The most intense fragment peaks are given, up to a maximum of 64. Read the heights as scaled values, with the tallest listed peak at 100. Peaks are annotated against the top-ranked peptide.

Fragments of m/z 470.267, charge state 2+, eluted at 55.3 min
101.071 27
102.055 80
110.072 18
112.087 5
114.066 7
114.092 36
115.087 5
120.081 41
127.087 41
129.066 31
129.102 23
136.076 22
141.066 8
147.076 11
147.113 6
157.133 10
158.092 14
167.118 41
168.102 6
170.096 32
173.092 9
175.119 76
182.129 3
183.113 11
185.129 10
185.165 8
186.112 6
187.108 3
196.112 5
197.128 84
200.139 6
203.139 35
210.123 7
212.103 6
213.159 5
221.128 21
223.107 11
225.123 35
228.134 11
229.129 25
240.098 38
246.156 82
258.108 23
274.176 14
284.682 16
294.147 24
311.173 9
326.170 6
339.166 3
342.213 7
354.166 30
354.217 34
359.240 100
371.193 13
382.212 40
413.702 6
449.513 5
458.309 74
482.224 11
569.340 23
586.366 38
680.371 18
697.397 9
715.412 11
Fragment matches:
175.12	y1
246.16	y2
359.24	y3
458.31	y4
586.37	y5
715.41	y6
225.12	b2
354.17	b3
482.22	b4
158.09	y1-NH3
229.13	y2-NH3
342.21	y3-NH3
569.34	y5-NH3
697.40	y6-H2O
197.13	a2
326.17	a3
157.13	int IA-CO
185.13	int IA
185.17	int VI-CO
200.14	int QV-CO
213.16	int VI
228.13	int QV
240.10	int EQ-H2O
258.11	int EQ
371.19	int LEQ
101.07	immonium Q
102.06	immonium E
112.09	immonium R-NH3
Candidate peptides: {"[-17.0265]-QLEQVIAR": 0.99}
Mods: cyclisation to pyroglutamate on the N-terminus
Calculated mass: 938.5185 Da
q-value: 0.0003
Observed mass: 938.519 Da
Residues the ladder does not order: Q1-L2

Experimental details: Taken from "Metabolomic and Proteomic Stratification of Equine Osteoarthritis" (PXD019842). Sample from Equus caballus. Conditions of this sample: material: synovial fluid; extract: ProteoMiner depleted. Protein digestion was performed with trypsin. Data acquired on Q Exactive.